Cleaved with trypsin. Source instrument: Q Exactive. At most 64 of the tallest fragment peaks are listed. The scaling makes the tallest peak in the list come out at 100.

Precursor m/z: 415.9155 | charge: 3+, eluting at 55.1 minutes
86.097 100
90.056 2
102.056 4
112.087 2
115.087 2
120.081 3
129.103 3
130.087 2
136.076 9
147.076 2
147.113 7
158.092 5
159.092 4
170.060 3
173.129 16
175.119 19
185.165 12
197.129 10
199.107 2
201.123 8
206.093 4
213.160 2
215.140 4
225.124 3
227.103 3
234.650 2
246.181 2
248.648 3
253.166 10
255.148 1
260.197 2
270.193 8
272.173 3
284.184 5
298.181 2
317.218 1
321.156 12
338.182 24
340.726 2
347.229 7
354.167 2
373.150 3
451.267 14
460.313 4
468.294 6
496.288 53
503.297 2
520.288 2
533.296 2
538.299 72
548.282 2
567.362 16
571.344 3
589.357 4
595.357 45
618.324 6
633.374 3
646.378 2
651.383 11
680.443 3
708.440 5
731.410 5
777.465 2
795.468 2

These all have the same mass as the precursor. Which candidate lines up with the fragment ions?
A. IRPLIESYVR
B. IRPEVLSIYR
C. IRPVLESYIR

B, peptide IRPEVLSIYR. Matched b and y ions: 2 for A, 12 for B and 6 for C.

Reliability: almost certain, 99%
Peak assignments: 86.097 [immonium L/I], 102.056 [immonium E], 112.087 [immonium R-NH3], 136.076 [immonium Y], 158.092 [y1-NH3], 173.129 [LS-CO internal], 175.119 [y1], 199.107 [PE-CO internal], 201.123 [LS internal], 227.103 [PE internal], 248.648 [b4 2+], 253.166 [b2-NH3], 270.193 [b2], 298.181 [b5 2+], 321.156 [y2-NH3], 338.182 [y2], 451.267 [y3], 468.294 [a4], 496.288 [b4], 520.288 [y4-H2O], 538.299 [y4], 567.362 [a5], 595.357 [b5], 633.374 [y5-H2O], 651.383 [y5], 680.443 [a6], 708.440 [b6], 777.465 [b7-H2O], 795.468 [b7]
Likely co-fragmented peptide: VLDWAVK [z=2] - 147.113 [y1], 213.160 [b2], 246.181 [y2], 317.218 [y3], 503.297 [y4], 618.324 [y5], 731.410 [y6]